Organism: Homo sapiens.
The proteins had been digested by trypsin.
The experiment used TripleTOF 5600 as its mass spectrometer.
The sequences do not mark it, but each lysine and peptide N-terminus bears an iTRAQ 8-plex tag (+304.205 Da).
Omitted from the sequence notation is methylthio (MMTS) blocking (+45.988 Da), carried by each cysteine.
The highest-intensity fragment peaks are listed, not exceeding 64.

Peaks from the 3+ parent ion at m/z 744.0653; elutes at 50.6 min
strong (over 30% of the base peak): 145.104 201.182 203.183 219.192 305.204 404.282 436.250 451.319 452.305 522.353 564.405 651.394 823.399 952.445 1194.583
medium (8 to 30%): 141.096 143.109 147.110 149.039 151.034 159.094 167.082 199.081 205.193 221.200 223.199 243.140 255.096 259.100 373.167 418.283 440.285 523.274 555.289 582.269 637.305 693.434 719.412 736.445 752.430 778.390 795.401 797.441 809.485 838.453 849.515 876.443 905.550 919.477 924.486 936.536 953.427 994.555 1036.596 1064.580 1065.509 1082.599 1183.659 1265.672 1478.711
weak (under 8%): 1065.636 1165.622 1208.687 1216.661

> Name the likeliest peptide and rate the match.
MSGGWELELNGTEAK
Match probability: 0.90

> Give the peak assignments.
[(451.319, "y1"), (952.445, "b6"), (522.353, "y2"), (1194.583, "b8"), (436.250, "b1"), (651.394, "y3"), (823.399, "b5"), (159.094, "imm W"), (752.430, "y4"), (523.274, "b2"), (1036.596, "y7"), (1065.509, "b7"), (1478.711, "b11"), (1165.622, "y8")]